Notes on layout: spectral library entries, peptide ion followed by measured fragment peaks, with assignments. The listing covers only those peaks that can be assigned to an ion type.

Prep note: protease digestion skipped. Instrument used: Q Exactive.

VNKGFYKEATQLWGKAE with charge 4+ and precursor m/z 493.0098
159.09 = 100.0 Imm-W
404.21 = 80.5 y4
590.29 = 67.2 y5
186.12 = 50.0 a2
443.24 = 32.1 int(WGKA)
287.14 = 28.2 y5-17^2+
347.19 = 23.1 y3
560.79 = 15.4 b10-18^2+
372.20 = 15.1 int(WGK)
219.10 = 8.4 y2
257.16 = 8.3 int(GKA)
709.36 = 8.1 b6
230.11 = 7.0 int(TQ)
633.83 = 6.8 b11^2+
242.15 = 6.6 int(QL)
546.31 = 6.6 b5
155.08 = 6.0 int(AT-18)
214.12 = 5.9 b2
703.38 = 5.4 y6
212.10 = 4.5 int(TQ-18)
173.09 = 4.4 int(AT)
399.24 = 4.0 b4
148.06 = 3.8 y1
244.11 = 3.5 int(WG)
200.14 = 3.5 int(KA)
Estimated probability: 99%

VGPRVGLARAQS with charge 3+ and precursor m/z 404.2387
556.32 = 100.0 y11^2+
527.81 = 42.8 y10^2+
547.81 = 18.1 y11-17^2+
702.39 = 11.0 y7
532.28 = 10.8 y5
801.46 = 8.7 y8
519.30 = 7.4 y10-17^2+
157.10 = 5.6 b2
547.32 = 4.4 y11-18^2+
410.25 = 4.1 b4
515.26 = 4.1 y5-17
566.34 = 3.8 b6
311.18 = 3.8 int(GPR)
553.33 = 3.3 b11^2+
645.37 = 2.9 y6
461.25 = 2.8 y4
254.16 = 2.4 int(PR)
940.53 = 2.0 y9-17
470.77 = 1.8 y9-17^2+
444.22 = 1.8 y4-17
518.81 = 1.7 y10-18^2+
453.79 = 1.5 b9^2+
489.30 = 1.4 b10^2+
382.26 = 1.4 a4
200.10 = 1.4 int(AQ)
784.43 = 1.3 y8-17
216.10 = 1.3 y2-18
685.36 = 1.2 y7-17
393.22 = 1.2 b4-17
523.33 = 1.1 int(PRVGL)
288.12 = 1.1 y3-17
228.15 = 1.0 int(AR)
Estimated probability: 99%

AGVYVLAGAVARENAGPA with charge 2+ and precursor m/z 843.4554
1012.52 = 100.0 y11
1083.55 = 87.7 y12
187.11 = 30.2 y2
391.20 = 26.5 b4
785.39 = 25.3 y8
228.13 = 24.8 b3
884.46 = 23.3 y9
955.50 = 22.4 y10
1295.71 = 17.7 y14
1499.80 = 17.2 b16
714.35 = 17.1 y7
363.20 = 17.1 a4
263.14 = 14.6 int(VY)
244.13 = 13.7 y3
490.27 = 12.6 b5
462.27 = 12.2 a5
235.14 = 10.5 int(VY-28)
155.08 = 9.1 int(GP)
603.35 = 8.9 b6
320.16 = 8.6 int(GVY)
1414.78 = 6.8 a15
1442.78 = 6.2 b15
419.23 = 6.2 int(GVYV)
802.44 = 5.9 b9
575.36 = 5.8 a6
674.39 = 5.4 b7
299.17 = 5.2 int(AGAV)
1371.74 = 3.0 b14
341.22 = 2.8 int(VLAG)
994.51 = 2.7 y11-18
1458.76 = 2.5 y15
Estimated probability: 99%